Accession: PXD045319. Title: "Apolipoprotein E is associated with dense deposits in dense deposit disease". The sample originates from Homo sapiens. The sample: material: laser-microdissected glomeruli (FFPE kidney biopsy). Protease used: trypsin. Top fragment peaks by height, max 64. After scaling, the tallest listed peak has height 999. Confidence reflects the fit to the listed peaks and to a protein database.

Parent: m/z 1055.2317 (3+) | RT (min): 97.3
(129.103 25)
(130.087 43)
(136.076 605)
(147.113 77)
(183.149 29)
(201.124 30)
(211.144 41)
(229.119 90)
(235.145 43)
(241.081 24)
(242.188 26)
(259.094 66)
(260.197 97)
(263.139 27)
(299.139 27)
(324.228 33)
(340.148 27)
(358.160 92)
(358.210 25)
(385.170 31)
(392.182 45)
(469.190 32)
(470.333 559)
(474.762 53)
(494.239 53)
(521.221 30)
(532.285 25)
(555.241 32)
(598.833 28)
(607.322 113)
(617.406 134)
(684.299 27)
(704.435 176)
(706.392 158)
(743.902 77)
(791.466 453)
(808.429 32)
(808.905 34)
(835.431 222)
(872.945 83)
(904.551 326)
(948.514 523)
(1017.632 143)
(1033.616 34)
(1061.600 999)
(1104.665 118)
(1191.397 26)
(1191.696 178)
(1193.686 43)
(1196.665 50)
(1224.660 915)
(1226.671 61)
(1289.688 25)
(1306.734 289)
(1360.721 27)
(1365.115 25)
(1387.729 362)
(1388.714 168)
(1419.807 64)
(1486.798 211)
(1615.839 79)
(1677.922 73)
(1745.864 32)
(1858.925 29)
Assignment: ADIH(+57.02)LVELLYYVEELDSSLISSFPLLK, 0.55; or (+57.02)-ADIHLVELLYYVEELDSSLISSFPLLK, 0.05
Labelled peaks, assuming the first: y1-H2O+ 129.103, y1-NH3+ 130.087, imm. Y 136.076, y1+ 147.113, int(PL-CO) 183.149, int(SL) 201.124, int(PL) 211.144, int(DI) 229.119, int(YV-CO) 235.145, int(EE-H2O) 241.081, y2-H2O+ 242.188, int(EE) 259.094, y2+ 260.197, int(YV) 263.139, int(PLL) 324.228, int(VEE-H2O) 340.148, int(VEE) 358.160, int(FPL) 358.210, int(YVE) 392.182, y4+ 470.333, b8++ 474.762, b4+ 494.239, int(YVEE) 521.221, b5+ 607.322, y5+ 617.406, y6+ 704.435, b6+ 706.392, b12++ 743.902, y7+ 791.466, b13++ 808.429, b7+ 835.431, b14++ 872.945, y8+ 904.551, b8+ 948.514, y9+ 1017.632, b9+ 1061.600, y10+ 1104.665, y11+ 1191.696, a10+ 1196.665, b10+ 1224.660, y12-NH3+ 1289.688, y12+ 1306.734, b11+ 1387.729, y13+ 1419.807, b12+ 1486.798, b13+ 1615.839